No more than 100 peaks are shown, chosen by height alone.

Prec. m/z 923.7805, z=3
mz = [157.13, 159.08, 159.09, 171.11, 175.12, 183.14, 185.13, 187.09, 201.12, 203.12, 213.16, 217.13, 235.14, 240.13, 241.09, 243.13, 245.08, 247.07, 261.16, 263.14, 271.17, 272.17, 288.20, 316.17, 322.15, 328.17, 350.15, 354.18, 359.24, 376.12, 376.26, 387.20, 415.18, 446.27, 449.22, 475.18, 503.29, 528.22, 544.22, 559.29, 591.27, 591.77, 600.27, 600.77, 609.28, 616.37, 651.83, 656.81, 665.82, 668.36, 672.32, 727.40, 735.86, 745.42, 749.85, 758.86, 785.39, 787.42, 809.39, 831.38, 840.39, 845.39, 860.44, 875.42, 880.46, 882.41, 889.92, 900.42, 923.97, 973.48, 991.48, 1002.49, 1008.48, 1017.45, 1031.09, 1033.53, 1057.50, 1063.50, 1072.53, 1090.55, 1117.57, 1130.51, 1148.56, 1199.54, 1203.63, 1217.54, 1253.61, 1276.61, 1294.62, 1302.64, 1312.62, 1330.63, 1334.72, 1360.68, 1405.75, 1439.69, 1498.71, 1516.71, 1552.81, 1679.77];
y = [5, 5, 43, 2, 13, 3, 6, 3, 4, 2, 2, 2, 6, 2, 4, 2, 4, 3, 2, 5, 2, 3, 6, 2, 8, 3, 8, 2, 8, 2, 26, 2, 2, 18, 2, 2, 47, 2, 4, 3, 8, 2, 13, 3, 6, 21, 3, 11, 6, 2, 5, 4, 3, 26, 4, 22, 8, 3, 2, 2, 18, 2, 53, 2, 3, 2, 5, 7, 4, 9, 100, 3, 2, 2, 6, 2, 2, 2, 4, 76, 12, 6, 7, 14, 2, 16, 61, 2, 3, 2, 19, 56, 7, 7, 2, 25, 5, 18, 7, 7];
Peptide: LADDEKLDETSLWYVMDELGSALR, 0.99
Chemical formula: C121H189N29O43S; Calculated mass: 2768.3215 Da; Bond coverage: 20 of 23; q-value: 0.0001; Order not shown by the fragments: L1-A2, E9-T10
Explained peaks: 991.48 y9, 1090.55 y10, 1253.61 y11, 1330.63 b12, 860.44 y8, 503.29 y5, 159.09 Imm-W, 745.42 y7, 1439.69 y12, 758.86 b13^2, 616.37 y6, 1312.62 b12-H2O, 840.39 b14^2, 1516.71 b13, 446.27 y4, 1217.54 b11, 1199.54 b11-H2O, 600.27 b11-H2O^2, 175.12 y1, 656.81 b12-H2O^2, 973.48 y9-H2O, 350.15 WY internal, 322.15 WY-CO internal, 359.24 y3, 785.39 b7, 1679.77 b14, 900.42 b8, 1130.51 b10, 185.13 b2, 288.20 y2, 235.14 YV-CO internal, 665.82 b12^2, 609.28 b11^2, 1498.71 b13-H2O, 157.13 a2, 672.32 b6, 889.92 b15^2, 263.14 YV internal, 749.85 b13-H2O^2, 201.12 SL internal, 245.08 DE internal, 544.22 b5, 1072.53 y10-H2O, 727.40 y7-H2O, 600.77 b11-H2O^2 M+1, 247.07 MD internal, 243.13 EL internal, 415.18 b4, 1302.64 a12, 376.12 MDE internal, 449.22 WYV internal, 171.11 LG internal, 271.17 y2-NH3, 475.18 VMDE internal, 831.38 b14-H2O^2, 387.20 SLW internal, 882.41 b8-H2O

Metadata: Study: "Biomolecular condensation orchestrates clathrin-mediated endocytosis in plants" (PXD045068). Source species: Arabidopsis thaliana. The sample: strain: PSB-D; material: cell suspension culture. Protease used: trypsin. What were the spectra measured on? Q Exactive.